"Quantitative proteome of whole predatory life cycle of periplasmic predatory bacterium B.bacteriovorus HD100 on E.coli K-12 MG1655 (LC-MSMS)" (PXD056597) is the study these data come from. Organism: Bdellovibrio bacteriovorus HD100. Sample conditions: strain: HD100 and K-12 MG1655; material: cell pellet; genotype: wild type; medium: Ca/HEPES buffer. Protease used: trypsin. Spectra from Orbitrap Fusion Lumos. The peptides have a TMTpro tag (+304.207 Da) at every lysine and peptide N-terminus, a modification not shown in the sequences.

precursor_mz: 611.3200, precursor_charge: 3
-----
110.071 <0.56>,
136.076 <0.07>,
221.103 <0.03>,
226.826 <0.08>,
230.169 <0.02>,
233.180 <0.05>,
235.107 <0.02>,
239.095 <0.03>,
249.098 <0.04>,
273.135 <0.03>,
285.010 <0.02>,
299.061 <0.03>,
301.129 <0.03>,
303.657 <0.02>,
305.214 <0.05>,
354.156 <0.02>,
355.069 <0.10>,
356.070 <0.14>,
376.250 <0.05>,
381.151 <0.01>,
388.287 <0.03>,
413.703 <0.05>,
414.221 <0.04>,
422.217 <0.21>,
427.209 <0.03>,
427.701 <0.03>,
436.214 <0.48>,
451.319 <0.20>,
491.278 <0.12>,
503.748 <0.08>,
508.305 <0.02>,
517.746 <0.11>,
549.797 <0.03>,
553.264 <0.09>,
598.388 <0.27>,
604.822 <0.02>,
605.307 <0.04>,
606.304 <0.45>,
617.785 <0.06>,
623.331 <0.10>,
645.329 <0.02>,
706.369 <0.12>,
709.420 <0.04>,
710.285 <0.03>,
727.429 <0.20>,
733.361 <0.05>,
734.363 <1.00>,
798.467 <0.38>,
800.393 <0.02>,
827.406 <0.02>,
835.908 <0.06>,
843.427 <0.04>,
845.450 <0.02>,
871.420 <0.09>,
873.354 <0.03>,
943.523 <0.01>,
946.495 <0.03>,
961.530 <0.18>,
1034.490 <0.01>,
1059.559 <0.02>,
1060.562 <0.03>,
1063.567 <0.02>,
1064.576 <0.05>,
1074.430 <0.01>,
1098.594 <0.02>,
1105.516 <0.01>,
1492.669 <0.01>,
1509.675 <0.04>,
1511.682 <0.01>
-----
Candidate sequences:
- ADDQHYAEFK	99%
PTMs: only the fixed ones
Molecular formula: C70[13C]14H124N16[15N]4O25
Mass error: -0.9 ppm
Share of listed intensity explained: 75%
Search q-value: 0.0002
From protein: Poxvirus G6 (Bd3605, Q6MHE4)
Residues: 513-522
Taxon: Bdellovibrio bacteriovorus
Order not fixed by the main ion series: none
What each peak is: 110.071 immonium H, 136.076 immonium Y, 235.107 int(YA), 273.135 int(HY-CO), 301.129 int(HY), 305.214 intact tag, 376.250 b_1, 381.151 int(DQH), 427.209 b_5-H2O++, 427.701 b_5-NH3++, 436.214 b_5++, 451.319 y_1, 491.278 b_2, 517.746 b_6++, 549.797 y_6++, 553.264 b_7++, 598.388 y_2, 604.822 y_7-H2O++, 606.304 b_3, 617.785 b_8++, 706.369 a_4, 709.420 y_3-H2O, 727.429 y_3, 734.363 b_4, 798.467 y_4, 843.427 a_5, 871.420 b_5, 943.523 y_5-H2O, 961.530 y_5, 1034.490 b_6, 1098.594 y_6, 1105.516 b_7